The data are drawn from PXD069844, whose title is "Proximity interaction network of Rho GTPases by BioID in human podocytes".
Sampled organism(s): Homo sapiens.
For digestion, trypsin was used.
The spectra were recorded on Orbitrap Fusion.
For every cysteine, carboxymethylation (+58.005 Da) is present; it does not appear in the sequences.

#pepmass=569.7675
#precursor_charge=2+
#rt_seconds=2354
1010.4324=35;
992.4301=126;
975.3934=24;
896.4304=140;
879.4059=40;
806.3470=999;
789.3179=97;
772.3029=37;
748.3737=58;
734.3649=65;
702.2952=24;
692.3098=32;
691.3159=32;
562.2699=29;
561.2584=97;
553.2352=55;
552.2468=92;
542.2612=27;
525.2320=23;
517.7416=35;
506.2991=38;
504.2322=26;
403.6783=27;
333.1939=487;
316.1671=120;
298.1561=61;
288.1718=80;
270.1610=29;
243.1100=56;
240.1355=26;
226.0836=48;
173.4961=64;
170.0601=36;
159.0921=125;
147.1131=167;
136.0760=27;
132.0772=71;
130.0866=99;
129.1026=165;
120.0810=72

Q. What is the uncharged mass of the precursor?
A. 1137.520 Da, the result of (m/z minus 1.00728) times 2.

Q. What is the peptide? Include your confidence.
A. NQYREDWK (99%)

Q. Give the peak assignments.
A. 129.10 -> y1-H2O, 130.09 -> y1-NH3, 136.08 -> immonium Y, 147.11 -> y1, 159.09 -> immonium W, 226.08 -> b2-NH3, 243.11 -> b2, 316.17 -> y2-NH3, 333.19 -> y2, 403.68 -> b6++, 504.23 -> y7-NH3++, 561.26 -> parent-NH3++, 562.27 -> b4, 691.32 -> b5, 789.32 -> b6-NH3, 806.35 -> b6, 879.41 -> y6-NH3, 896.43 -> y6, 975.39 -> b7-NH3, 992.43 -> b7

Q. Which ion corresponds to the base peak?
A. m/z 806.3470, ion b6, the first 6 residues (NQYRED), charge 1+.